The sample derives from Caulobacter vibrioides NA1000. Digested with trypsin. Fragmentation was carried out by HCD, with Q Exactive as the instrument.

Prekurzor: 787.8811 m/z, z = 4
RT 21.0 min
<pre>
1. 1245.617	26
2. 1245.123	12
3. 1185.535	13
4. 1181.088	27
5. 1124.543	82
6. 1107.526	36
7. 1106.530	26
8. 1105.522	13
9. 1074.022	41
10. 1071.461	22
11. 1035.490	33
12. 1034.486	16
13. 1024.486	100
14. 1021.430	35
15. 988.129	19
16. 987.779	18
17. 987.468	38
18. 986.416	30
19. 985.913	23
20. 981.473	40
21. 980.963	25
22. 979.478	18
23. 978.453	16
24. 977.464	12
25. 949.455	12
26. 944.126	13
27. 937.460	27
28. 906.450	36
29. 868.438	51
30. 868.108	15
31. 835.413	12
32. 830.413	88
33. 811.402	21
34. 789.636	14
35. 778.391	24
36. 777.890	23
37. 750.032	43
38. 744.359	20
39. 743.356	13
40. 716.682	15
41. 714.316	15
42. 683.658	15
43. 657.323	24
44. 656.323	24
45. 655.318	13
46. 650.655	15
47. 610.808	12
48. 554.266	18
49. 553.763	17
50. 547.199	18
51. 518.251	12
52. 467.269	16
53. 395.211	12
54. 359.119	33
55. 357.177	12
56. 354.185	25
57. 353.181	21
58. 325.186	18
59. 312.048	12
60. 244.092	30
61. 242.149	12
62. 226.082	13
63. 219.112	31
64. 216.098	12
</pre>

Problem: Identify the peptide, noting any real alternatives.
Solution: STNEDLGAITVSSGFAERKPGESGHSVMER, near certain

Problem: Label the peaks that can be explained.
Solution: 216.098 is internal TN; 219.112 is internal FA; 226.082 is internal NE-H2O; 242.149 is internal LGA; 244.092 is internal NE; 357.177 is internal DLGA; 359.119 is internal NED; 547.199 is b5; 657.323 is y12^2; 750.032 is y21^3; 811.402 is y23^3; 830.413 is y24^3; 835.413 is y15^2; 868.108 is y25^3; 906.450 is y26^3; 937.460 is y17^2; 949.455 is y27^3; 980.963 is y18^2; 987.468 is y28^3; 1024.486 is y19^2; 1071.461 is y10-NH3; 1074.022 is y20^2; 1124.543 is y21^2; 1181.088 is y22^2; 1185.535 is y11; 1245.123 is y24^2; 1245.617 is y24^2 isotope

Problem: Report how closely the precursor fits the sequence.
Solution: The m/z calculates to 787.8796, so the error is +2.0 ppm.

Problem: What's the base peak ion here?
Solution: The identity of the m/z 1024.486 peak is y19^2: the last 19 residues (SSGFAERKPGESGHSVMER), charge 2+.

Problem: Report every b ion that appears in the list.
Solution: b5.

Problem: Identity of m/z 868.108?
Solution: At m/z 868.108: y25^3, corresponding to the last 25 residues (LGAITVSSGFAERKPGESGHSVMER), charge 3+.